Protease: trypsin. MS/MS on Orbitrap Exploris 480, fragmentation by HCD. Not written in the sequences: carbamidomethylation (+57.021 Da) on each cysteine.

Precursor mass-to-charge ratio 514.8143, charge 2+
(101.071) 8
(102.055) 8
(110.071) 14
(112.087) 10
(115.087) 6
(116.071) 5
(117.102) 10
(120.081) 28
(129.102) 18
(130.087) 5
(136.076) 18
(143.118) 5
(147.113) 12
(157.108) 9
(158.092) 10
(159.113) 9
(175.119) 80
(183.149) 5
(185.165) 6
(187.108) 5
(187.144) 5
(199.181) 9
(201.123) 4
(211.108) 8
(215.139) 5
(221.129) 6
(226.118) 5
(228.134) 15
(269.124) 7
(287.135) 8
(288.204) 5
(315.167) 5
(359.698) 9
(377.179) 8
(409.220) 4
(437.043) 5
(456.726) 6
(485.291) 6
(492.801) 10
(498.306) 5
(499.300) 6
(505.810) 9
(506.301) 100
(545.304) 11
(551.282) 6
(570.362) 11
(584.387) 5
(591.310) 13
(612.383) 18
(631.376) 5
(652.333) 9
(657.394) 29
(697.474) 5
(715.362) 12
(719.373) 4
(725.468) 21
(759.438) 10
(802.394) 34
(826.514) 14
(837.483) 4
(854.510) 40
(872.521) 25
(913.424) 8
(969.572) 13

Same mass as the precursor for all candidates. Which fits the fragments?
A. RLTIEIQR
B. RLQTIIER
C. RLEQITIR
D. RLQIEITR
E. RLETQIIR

Choice B, RLQTIIER. Count of matched b and y ions: 5 for A, 8 for B, 5 for C, 5 for D and 5 for E.

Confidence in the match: 99%
Fragment matches: immonium Q at 101.071, immonium E at 102.055, immonium R-NH3 at 112.087, y1-H2O at 157.108, y1-NH3 at 158.092, y1 at 175.119, internal-TI-CO at 187.144, internal-TI at 215.139, y2-NH3 at 287.135, b4 at 499.300, precursor-H2O++ at 505.810, precursor-NH3++ at 506.301, a5 at 584.387, b5 at 612.383, y5 at 631.376, a6 at 697.474, b6 at 725.468, y6 at 759.438, a7 at 826.514, b7-NH3 at 837.483, b7 at 854.510, y7 at 872.521